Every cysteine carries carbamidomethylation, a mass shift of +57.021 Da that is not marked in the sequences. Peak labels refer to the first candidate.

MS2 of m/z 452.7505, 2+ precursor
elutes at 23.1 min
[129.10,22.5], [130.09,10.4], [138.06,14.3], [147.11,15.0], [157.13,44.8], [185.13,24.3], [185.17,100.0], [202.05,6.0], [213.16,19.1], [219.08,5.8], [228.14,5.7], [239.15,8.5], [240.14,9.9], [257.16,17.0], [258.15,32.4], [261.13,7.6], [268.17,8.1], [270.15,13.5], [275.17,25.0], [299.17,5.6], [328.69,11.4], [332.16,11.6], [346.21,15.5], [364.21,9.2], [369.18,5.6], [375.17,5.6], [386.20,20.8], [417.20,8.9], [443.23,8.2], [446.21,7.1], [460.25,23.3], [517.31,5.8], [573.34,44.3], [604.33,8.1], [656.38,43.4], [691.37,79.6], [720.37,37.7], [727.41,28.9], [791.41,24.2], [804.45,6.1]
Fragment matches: y_1-18 129.10 | y_1-17 130.09 | y_1 147.11 | a_2 157.13 | b_2 185.13 | y_2-18 257.16 | y_2-17 258.15 | b_3-64 268.17 | y_2 275.17 | int LNA 299.17 | b_3 332.16 | y_3 346.21 | int M(ox)LN 375.17 | y_4-17 443.23 | int AM(ox)LN 446.21 | y_4 460.25 | y_5 573.34 | y_6-64 656.38 | y_6 720.37 | y_7-64 727.41 | y_7 791.41
Rank 1: LAM(ox)LNAQK
P(correct): 0.99
Mods: oxidation on M3
Chemical formula: C38H69N11O12S
Monoisotopic mass: 903.4848 Da
Error: +1.8 ppm
Matched intensity: 57%
Bonds covered: 7 of 7
Taxon: Homo sapiens
Stretches of unproven order: none

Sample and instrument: The material is from Homo sapiens. Proteins were digested with trypsin. Note that fragmentation was by HCD.